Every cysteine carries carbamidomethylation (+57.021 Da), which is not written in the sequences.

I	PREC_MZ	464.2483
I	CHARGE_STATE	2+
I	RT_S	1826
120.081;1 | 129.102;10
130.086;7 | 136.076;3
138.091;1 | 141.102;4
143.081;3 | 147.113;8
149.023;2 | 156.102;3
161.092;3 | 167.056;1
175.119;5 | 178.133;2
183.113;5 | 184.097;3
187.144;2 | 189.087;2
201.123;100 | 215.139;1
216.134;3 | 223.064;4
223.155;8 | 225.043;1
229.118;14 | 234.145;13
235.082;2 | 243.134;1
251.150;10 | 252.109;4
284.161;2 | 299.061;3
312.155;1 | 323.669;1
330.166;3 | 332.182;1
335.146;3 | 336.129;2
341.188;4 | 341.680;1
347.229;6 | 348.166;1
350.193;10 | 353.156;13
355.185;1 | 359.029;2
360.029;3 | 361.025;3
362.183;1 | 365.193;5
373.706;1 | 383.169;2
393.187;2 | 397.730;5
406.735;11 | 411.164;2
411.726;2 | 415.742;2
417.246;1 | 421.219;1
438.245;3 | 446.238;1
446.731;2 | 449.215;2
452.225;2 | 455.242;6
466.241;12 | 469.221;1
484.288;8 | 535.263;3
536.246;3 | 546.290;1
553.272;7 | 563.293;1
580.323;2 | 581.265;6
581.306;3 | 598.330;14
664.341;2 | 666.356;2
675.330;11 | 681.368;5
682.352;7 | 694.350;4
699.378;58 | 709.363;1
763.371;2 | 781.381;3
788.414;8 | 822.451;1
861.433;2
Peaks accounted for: y1 +K 147.113, y2 +S 234.145, y3 +L 347.229, y4 +H 484.288, y5 +N 598.330, y6 +T 699.378, y6(2+) 350.193, y7(2+) +L 406.735, b2 +DL 229.118, b3 +T 330.166, b5 +NH 581.265, b6 +L 694.350, b7 +S 781.381, y1-H2O 129.102, y1-NH3 130.086, y2-H2O 216.134, y5-H2O 580.323, y5-NH3 581.306, y6-H2O 681.368, y6-NH3 682.352, y6-H2O(2+) 341.188, y6-NH3(2+) 341.680, y7-H2O(2+) 397.730, b3-H2O 312.155, b7-H2O 763.371, a2 201.123, a5 553.272, a6 666.356, parent-H2O(2+) 455.242, internal LT-CO 187.144, internal LT 215.139, internal NH 252.109, internal TNH-H2O 335.146, internal TNH 353.156, internal NHL 365.193, internal NHLS 452.225, internal LTNH 466.241
Rank 1: DLTNHLSK 0.99
Modifications: none; Formula: C39H66N12O14; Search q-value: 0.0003
Probable second peptide in the scan: HLEELER, charge 2, m/z 463.24; its peaks: y1 175.119, b2 251.150, y3 417.246, y4 546.290, y5 675.330, y6 788.414

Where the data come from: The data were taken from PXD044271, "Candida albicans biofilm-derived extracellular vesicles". Origin (species): Candida albicans. Proteomic identification of proteins carried by extracellular vesicles isolated from 48-h biofilms of Candida albicans, used to study the vesicles' roles in caspofungin tolerance, biofilm detachment and proteolytic activity. The deposited run covers vesicles from strain SC5314. Sample conditions: strain: SC5314; material: biofilm-derived extracellular vesicles; medium: RPMI 1640 with HEPES; time: 48 h biofilm growth. Proteins were cut into peptides with trypsin. The instrument in this experiment was Q Exactive HF.